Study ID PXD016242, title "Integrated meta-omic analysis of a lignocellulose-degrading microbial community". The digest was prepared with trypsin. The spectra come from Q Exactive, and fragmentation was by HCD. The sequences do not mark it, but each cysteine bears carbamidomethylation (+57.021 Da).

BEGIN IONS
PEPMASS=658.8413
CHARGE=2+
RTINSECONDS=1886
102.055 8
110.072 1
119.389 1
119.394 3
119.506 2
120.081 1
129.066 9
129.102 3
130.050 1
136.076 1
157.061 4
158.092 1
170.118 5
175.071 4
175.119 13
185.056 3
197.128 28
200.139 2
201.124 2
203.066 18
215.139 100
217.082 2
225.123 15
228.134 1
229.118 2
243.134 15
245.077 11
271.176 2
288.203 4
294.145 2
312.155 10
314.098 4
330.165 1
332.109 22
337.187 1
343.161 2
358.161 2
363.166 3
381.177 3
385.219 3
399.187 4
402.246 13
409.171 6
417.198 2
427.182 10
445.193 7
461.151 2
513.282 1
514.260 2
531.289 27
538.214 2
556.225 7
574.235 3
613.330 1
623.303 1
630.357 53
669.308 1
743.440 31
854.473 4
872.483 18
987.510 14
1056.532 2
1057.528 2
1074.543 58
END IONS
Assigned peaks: [(175.119, "y1 +R"), (288.203, "y2 +I"), (402.246, "y3 +N"), (531.289, "y4 +E"), (630.357, "y5 +V"), (743.440, "y6 +I"), (872.483, "y7 +E"), (987.510, "y8 +D"), (1074.543, "y9 +S"), (243.134, "b2 +EI"), (330.165, "b3 +S"), (445.193, "b4 +D"), (574.235, "b5 +E"), (158.092, "y1-NH3"), (271.176, "y2-NH3"), (385.219, "y3-NH3"), (513.282, "y4-H2O"), (514.260, "y4-NH3"), (613.330, "y5-NH3"), (854.473, "y7-H2O"), (1056.532, "y9-H2O"), (225.123, "b2-H2O"), (312.155, "b3-H2O"), (427.182, "b4-H2O"), (556.225, "b5-H2O"), (669.308, "b6-H2O"), (102.055, "a1"), (215.139, "a2"), (417.198, "a4"), (175.071, "int(SD-CO)"), (185.056, "int(SD-H2O)"), (200.139, "int(NI-CO)"), (201.124, "int(IS)"), (203.066, "int(SD)"), (217.082, "int(DE-CO)"), (228.134, "int(NI)"), (229.118, "int(VE)"), (245.077, "int(DE)"), (314.098, "int(SDE-H2O)"), (332.109, "int(SDE)"), (343.161, "int(VEN)"), (358.161, "int(DEI)"), (1057.528, "y9-H2O isotope")]
Peptide call: EISDEIVENIR (99%)
PTMs: none
Molecular formula: C55H93N15O22
Calculated monoisotopic mass: 1315.6620 Da
Precursor error: +4.6 ppm
Share of listed intensity explained: 86%
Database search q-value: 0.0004
Source protein: D-3-phosphoglycerate dehydrogenase (Cthe_3035, A3DJV2)
Precursor neutral mass: 1315.668 Da
Order not fixed by the main ion series: E1-I2